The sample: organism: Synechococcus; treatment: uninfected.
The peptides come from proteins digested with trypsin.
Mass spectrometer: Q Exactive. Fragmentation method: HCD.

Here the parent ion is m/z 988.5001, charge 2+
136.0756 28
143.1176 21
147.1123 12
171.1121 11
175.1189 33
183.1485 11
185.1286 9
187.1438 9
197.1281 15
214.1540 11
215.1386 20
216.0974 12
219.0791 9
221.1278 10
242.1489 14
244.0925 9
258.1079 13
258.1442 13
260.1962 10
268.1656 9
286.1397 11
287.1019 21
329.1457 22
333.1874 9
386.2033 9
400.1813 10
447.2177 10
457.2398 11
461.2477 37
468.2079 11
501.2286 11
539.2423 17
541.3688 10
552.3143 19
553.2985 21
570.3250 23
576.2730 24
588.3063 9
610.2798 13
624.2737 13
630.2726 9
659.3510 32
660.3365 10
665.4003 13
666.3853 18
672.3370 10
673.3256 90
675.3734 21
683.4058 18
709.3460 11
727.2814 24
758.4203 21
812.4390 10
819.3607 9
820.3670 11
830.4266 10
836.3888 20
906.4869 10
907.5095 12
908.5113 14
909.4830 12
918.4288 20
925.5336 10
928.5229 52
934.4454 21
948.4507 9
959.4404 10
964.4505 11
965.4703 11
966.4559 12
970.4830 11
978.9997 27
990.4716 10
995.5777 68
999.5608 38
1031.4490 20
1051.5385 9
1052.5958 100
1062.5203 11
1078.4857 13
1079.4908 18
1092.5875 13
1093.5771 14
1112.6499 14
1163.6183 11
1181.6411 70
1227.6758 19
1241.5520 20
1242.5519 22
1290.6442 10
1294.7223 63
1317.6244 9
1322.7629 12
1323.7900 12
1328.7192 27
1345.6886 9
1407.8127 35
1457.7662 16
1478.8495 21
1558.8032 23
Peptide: SGTTATETDLAGLVAQAVDR
Reliability: near certain
Runners-up: none
Modified residues: none; Theoretical neutral mass: 1974.9858 Da; Matched intensity: 18%; Bonds covered: 11 of 19; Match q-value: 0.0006; Observed mass: 1974.986 Da
Fragment ions:
m/z 175.12: y(1)
m/z 329.15: b(4)-H2O
m/z 400.18: b(5)-H2O
m/z 501.23: b(6)-H2O
m/z 588.31: y(5)
m/z 630.27: b(7)-H2O
m/z 659.35: y(6)
m/z 758.42: y(7)
m/z 928.52: y(9)
m/z 959.44: b(10)-H2O
m/z 999.56: y(10)
m/z 1112.65: y(11)
m/z 1227.68: y(12)
m/z 1328.72: y(13)
m/z 1457.77: y(14)
m/z 1558.80: y(15)
Likely co-fragmented peptide: IGLNTALLEGPPGELLIEK, charge 2, m/z 989.07; its peaks: y(1) 147.11, b(2) 171.11, b(6) 570.33, b(7) 683.41, b(9) 925.53, y(9) 995.58, y(10) 1052.60, y(11) 1181.64, y(12) 1294.72, y(13) 1407.81, y(14) 1478.85